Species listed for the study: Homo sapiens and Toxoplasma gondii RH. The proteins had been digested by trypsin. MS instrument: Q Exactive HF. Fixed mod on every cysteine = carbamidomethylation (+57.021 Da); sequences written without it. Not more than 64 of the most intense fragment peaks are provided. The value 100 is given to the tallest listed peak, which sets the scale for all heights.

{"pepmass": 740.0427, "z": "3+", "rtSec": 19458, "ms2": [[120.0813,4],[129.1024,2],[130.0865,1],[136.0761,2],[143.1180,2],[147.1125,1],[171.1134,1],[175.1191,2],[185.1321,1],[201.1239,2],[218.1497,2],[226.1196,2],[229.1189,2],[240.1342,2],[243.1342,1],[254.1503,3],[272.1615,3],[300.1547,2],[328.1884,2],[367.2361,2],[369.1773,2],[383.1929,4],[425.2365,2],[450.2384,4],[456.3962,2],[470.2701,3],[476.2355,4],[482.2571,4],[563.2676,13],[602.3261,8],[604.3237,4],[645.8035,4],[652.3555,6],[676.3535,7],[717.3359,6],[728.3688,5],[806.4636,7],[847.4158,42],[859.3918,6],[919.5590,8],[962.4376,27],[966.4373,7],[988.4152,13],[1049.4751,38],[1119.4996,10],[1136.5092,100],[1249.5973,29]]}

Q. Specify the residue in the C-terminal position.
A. That is lysine (K).

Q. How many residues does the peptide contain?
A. 22 residues long.

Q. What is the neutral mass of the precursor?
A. Computed: 2217.106 Da. Method: (m/z − 1.00728) × 3.

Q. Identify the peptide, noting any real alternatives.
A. GLTLEGVIDAISSDGNLSEEAK
Estimated probability: 99%
Could also be: nothing close

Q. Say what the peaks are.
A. y1 at 147.1125; y2 at 218.1497; y4 at 476.2355; y5 at 563.2676; y6 at 676.3535; y8 at 847.4158; y9 at 962.4376; y10 at 1049.4751; y11 at 1136.5092; y12 at 1249.5973; b2 at 171.1134; b3 at 272.1615; y1-H2O at 129.1024; y1-NH3 at 130.0865; y2-NH3 at 201.1239; b3-H2O at 254.1503; b4-H2O at 367.2361; a2 at 143.1180; internal ID at 229.1189; internal LE at 243.1342; internal LEG at 300.1547; internal VID at 328.1884

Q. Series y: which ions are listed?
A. y1, y2, y4, y5, y6, y8, y9, y10, y11 and y12.